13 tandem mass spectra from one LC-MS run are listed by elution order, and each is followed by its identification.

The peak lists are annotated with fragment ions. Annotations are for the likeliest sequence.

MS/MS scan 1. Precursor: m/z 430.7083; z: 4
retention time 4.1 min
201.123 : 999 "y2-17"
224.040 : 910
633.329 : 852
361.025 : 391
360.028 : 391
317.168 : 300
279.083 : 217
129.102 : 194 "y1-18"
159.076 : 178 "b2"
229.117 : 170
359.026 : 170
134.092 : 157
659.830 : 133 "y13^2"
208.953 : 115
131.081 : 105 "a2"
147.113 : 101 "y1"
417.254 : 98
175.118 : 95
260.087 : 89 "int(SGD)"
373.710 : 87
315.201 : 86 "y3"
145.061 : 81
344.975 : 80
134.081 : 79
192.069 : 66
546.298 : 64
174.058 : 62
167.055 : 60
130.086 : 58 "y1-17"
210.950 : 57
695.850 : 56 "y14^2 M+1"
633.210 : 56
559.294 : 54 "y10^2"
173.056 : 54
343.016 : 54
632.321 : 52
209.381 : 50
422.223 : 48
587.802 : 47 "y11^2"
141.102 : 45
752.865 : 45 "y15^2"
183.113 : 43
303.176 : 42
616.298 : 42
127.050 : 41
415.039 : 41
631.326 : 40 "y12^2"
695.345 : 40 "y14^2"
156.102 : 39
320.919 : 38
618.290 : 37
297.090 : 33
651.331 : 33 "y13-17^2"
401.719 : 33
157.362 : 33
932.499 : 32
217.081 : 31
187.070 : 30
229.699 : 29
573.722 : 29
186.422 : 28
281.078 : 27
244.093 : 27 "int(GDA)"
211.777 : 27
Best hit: ASGDAGSGSRPHHSTPAK
Reliability: near certain, 99%
Close rivals: none
Chemical formula: C69H110N26O26
Calculated monoisotopic mass: 1718.8085 Da
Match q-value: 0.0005
Taxon: Mus musculus

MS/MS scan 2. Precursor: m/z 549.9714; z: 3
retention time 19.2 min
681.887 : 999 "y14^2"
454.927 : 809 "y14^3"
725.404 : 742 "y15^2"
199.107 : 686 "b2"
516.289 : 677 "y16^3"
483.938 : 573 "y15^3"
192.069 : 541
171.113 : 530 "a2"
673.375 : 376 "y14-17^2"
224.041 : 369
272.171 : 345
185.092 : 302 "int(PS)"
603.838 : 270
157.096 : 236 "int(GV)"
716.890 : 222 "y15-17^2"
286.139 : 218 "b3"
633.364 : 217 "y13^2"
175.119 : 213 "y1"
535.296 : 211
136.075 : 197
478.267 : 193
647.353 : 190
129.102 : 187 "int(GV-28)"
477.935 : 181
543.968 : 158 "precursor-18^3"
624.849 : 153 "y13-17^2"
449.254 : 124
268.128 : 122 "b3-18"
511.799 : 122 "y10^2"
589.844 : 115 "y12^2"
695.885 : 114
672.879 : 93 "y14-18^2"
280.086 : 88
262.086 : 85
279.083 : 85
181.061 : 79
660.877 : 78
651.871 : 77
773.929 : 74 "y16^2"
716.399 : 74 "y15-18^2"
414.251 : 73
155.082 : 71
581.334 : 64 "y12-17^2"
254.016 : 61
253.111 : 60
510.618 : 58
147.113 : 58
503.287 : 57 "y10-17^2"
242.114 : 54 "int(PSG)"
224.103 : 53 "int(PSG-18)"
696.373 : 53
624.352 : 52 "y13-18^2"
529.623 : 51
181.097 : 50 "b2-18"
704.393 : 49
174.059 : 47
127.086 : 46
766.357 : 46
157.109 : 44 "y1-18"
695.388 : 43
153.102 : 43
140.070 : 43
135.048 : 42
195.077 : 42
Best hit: TPSPSGVAAGRPRPAAR
Reliability: near certain, 99%
Close rivals: none
Chemical formula: C69H118N26O21
Calculated monoisotopic mass: 1646.8965 Da
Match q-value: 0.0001
Taxon: Mus musculus

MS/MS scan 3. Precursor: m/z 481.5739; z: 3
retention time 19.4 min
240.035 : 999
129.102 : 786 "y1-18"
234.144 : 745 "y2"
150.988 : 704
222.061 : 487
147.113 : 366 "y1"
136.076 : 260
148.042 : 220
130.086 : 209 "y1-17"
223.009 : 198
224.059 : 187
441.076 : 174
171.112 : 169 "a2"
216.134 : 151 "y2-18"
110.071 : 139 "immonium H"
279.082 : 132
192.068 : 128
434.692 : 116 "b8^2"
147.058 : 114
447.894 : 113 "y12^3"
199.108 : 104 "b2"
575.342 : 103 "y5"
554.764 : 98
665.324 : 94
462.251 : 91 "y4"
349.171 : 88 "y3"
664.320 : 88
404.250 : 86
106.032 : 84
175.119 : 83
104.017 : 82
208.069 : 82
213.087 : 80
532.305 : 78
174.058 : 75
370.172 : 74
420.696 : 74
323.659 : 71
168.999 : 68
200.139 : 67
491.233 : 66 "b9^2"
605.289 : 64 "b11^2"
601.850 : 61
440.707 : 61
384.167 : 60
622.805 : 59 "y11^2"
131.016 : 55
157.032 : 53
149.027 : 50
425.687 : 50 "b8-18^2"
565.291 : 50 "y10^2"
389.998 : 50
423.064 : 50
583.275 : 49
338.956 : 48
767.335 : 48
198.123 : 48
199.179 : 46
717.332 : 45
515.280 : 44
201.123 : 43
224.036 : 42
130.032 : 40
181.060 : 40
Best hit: TPDKDSSHLLDSK
Reliability: near certain, 99%
Close rivals: none
Chemical formula: C60H99N17O24
Calculated monoisotopic mass: 1441.7049 Da
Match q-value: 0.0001
Taxon: Mus musculus

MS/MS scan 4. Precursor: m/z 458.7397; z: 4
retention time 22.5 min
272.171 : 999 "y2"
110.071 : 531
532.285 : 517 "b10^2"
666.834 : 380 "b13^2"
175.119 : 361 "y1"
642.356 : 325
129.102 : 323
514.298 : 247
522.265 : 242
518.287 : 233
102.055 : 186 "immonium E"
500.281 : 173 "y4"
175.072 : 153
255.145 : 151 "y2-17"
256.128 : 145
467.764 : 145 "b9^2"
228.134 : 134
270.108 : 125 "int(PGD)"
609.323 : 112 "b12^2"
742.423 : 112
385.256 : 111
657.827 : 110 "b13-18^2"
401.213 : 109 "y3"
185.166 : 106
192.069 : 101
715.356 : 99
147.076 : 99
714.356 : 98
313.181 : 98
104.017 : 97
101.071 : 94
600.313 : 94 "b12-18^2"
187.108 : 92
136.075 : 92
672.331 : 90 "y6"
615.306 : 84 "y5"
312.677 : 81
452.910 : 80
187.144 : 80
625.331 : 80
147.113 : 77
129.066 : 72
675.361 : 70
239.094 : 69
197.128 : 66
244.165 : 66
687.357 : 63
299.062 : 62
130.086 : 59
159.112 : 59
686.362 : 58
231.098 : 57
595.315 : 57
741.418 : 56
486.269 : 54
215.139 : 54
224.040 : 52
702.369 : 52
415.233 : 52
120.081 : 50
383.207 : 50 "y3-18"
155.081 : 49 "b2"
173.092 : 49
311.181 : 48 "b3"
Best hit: GPRPIREAGEPGDVEPR
Reliability: near certain, 99%
Close rivals: none
Chemical formula: C77H126N26O26
Calculated monoisotopic mass: 1830.9337 Da
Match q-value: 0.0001
Taxon: Mus musculus

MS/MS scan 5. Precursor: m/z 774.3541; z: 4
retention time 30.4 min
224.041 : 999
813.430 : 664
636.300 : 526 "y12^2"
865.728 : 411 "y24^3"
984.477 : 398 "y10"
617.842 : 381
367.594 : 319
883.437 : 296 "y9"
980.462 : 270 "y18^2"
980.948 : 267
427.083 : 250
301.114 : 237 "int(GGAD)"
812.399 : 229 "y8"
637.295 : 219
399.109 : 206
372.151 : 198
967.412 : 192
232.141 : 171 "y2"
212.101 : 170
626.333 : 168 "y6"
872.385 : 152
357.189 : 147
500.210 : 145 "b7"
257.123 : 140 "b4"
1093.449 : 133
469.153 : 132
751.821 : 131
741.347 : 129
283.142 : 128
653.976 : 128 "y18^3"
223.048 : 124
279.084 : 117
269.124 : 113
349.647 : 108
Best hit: GAAGGADPPTQPDPKDSC[Propionamide]SC[Propionamide]LTAADVHSAGR
Reliability: very likely, 90%
Close rivals: none
Chemical formula: C125H200N40O48S2
Calculated monoisotopic mass: 3093.3880 Da
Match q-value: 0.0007
Taxon: Mus musculus

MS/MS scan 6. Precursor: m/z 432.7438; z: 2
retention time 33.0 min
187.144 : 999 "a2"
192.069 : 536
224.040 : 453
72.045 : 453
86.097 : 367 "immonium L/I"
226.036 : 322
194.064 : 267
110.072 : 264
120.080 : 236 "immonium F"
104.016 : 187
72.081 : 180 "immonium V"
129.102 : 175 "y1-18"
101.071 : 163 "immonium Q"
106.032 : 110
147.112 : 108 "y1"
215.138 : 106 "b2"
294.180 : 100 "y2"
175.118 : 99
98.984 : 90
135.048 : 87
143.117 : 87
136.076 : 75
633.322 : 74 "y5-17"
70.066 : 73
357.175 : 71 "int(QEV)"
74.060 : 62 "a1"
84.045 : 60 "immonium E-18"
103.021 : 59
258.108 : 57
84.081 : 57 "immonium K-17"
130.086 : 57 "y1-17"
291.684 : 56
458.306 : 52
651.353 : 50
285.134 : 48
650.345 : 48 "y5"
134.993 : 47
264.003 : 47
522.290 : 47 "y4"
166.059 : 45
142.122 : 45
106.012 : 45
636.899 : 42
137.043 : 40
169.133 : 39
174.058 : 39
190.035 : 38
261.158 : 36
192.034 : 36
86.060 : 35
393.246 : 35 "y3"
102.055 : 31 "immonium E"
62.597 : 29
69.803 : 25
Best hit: TIQEVFK
Reliability: near certain, 99%
Close rivals: none
Chemical formula: C40H65N9O12
Calculated monoisotopic mass: 863.4753 Da
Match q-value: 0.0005
Taxon: Mus musculus

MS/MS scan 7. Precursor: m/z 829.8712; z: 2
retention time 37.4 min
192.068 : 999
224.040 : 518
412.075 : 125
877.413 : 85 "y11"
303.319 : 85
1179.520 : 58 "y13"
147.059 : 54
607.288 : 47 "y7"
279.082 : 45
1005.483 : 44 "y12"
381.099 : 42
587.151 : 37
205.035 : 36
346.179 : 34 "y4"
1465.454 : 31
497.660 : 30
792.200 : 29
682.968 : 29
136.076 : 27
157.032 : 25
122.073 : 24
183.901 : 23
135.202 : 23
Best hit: STSGFC[Propionamide]QGGGVGGFGGGR
Reliability: very likely, 90%
Close rivals: none
Chemical formula: C68H103N23O24S
Calculated monoisotopic mass: 1657.7267 Da
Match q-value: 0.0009

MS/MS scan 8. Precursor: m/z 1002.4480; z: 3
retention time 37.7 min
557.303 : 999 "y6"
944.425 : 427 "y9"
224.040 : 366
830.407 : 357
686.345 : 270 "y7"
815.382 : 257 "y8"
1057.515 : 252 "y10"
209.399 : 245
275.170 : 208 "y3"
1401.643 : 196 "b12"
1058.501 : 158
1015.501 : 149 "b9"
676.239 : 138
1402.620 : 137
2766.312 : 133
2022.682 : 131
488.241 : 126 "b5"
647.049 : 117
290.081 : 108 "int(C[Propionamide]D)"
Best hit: VTEGTIREEQEEC[Propionamide]DEELEEEPGQGAK
Reliability: very likely, 90%
Close rivals: none
Chemical formula: C121H193N33O54S
Calculated monoisotopic mass: 3004.3091 Da
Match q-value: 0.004
Taxon: Mus musculus

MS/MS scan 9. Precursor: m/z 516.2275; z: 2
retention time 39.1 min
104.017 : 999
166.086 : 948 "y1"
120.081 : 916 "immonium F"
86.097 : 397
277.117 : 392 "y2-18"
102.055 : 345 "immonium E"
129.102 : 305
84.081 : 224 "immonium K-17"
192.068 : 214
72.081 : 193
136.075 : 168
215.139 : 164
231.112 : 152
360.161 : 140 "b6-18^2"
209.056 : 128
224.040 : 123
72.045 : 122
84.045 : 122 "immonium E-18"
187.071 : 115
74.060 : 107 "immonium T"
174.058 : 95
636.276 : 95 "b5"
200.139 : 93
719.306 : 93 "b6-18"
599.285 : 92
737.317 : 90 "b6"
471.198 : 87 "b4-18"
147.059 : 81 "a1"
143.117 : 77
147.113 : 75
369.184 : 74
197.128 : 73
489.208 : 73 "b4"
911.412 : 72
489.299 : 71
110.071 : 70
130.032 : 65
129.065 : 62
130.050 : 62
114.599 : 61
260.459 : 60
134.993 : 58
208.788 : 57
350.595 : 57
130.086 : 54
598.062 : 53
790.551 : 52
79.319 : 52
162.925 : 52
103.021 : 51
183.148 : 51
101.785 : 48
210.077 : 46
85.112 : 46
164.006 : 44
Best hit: C[Propionamide]GKEFTEF
Reliability: very likely, 95%
Close rivals: none
Chemical formula: C46H66N10O15S
Calculated monoisotopic mass: 1030.4430 Da
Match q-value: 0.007
Taxon: Mus musculus

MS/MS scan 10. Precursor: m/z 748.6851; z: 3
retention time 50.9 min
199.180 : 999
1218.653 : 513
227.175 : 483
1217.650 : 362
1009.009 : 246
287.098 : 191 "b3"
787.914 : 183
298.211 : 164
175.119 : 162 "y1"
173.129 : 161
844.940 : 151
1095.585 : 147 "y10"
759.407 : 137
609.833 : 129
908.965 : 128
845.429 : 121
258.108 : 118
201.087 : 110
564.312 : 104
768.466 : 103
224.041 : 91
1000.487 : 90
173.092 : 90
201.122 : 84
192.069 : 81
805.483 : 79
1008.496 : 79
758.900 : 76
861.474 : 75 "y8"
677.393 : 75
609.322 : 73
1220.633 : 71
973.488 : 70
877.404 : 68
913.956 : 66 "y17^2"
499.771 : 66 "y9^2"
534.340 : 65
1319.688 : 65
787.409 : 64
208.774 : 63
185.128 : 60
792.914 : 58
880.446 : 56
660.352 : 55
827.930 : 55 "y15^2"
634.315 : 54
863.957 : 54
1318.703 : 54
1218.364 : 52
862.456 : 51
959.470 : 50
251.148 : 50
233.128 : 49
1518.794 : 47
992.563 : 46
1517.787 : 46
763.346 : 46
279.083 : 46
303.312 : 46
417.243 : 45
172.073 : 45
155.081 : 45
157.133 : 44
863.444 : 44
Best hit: DGNMGDAFNINPHSGSIITQR
Reliability: very likely, 90%
Close rivals: none
Chemical formula: C93H146N30O33S
Calculated monoisotopic mass: 2243.0389 Da
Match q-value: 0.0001
Taxon: Mus musculus
Looks chimeric with: IIAEGANGPTTPEADKIFLER (3+), giving b2 227.175, b3 298.211, y3 417.243, y4 564.312, y5 677.393, y6 805.483, y10 1217.650

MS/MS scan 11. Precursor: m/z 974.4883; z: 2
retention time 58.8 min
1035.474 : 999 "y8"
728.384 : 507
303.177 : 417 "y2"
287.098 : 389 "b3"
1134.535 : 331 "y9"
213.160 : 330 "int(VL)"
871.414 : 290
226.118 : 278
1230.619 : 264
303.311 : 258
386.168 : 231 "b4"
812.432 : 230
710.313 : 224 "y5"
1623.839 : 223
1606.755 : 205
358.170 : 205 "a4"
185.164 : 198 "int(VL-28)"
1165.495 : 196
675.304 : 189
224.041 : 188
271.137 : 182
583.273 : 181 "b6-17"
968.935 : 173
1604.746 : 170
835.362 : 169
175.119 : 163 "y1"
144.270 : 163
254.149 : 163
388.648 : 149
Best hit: DNGVLTTLVPLDYEDQR
Reliability: very likely, 90%
Close rivals: none
Chemical formula: C84H134N22O31
Calculated monoisotopic mass: 1946.9585 Da
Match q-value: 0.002
Taxon: Mus musculus

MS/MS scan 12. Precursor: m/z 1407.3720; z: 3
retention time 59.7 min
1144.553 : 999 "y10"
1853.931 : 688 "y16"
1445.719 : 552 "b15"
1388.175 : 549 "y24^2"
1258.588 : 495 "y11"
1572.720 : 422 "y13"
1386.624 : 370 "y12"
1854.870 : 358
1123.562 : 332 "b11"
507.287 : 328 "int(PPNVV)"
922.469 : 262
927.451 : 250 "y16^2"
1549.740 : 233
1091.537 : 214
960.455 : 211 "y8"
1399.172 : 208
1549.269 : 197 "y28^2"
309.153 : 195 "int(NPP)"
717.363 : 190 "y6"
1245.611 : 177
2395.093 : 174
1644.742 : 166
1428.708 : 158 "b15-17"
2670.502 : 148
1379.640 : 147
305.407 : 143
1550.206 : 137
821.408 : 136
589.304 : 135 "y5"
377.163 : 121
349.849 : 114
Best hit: SAPVPVTTQQNPPGAPPNVVWQTPLAWQNPSGWQNQTAR
Reliability: very likely, 90%
Close rivals: none
Chemical formula: C189H283N55O56
Calculated monoisotopic mass: 4219.0988 Da
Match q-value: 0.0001
Taxon: Mus musculus

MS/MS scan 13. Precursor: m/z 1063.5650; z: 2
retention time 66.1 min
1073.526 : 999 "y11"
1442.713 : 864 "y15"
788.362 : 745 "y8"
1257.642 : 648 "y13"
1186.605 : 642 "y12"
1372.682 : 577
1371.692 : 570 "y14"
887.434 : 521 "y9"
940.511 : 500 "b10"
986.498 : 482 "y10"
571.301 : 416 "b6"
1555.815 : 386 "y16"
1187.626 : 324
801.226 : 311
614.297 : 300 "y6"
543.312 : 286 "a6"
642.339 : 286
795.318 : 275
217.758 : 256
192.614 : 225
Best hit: LSAVEAIANAISVVSSNGPGNR
Reliability: very likely, 90%
Close rivals: none
Chemical formula: C89H152N28O32
Calculated monoisotopic mass: 2125.1127 Da
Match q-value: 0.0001
Taxon: Mus musculus

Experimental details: organism=Mus musculus. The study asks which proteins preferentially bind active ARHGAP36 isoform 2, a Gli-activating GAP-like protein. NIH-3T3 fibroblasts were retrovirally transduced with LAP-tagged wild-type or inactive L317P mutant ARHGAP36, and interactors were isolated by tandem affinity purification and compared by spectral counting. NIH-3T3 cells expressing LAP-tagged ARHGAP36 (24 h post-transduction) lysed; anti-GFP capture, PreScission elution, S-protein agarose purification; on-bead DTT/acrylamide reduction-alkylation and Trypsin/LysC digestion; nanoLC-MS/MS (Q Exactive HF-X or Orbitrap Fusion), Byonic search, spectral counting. Digestion: trypsin.